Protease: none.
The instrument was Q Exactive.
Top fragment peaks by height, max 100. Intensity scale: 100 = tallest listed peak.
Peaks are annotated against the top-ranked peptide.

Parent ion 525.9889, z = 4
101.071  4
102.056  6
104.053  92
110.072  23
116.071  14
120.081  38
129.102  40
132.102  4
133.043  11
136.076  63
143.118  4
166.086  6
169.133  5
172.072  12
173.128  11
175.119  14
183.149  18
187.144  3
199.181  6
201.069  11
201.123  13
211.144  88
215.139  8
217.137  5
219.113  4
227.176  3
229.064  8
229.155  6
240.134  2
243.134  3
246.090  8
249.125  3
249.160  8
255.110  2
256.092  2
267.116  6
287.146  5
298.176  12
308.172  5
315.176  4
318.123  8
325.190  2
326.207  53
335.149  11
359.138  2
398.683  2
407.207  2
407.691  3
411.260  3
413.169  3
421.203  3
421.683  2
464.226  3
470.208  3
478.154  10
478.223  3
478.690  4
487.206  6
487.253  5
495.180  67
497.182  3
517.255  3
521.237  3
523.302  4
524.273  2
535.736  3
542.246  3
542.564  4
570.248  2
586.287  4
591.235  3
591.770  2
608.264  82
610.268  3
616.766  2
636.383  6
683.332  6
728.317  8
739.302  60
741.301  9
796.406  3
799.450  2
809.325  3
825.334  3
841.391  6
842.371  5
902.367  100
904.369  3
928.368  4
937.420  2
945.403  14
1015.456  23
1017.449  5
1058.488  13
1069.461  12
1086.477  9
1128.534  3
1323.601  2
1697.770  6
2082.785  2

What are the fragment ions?
y(1) +R	175.119
y(2) +C(+57.02)	335.149
y(3) +C(+57.02)	495.180
y(4) +L	608.264
y(5) +M	739.302
y(6) +Y	902.367
y(7) +L	1015.456
y(8) +L	1128.534
y(13)	1697.770
b(2) +MN	246.090
b(9)²⁺	487.206
b(10) +L	1086.477
y(2)-NH3	318.123
y(3)-NH3	478.154
y(4)-NH3	591.235
b(2)-NH3	229.064
b(9)-NH3²⁺	478.690
b(10)-NH3	1069.461
b(11)-NH3²⁺	591.770
a(10)	1058.488
internal NG	172.072
internal LL-CO	199.181
internal LL	227.176
internal GHL	308.172
M immonium	104.053
H immonium	110.072
C(cam) immonium	133.043
Y immonium	136.076

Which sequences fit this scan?
  MNGTC(+57.02)SKGHLLYMLC(+57.02)C(+57.02)R - confident

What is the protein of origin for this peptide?
Alpha-defensin 24 (Defa24, Q5G865), residues 77 to 93.

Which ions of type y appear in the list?
y1, y2, y3, y4, y5, y6, y7, y8 and y13.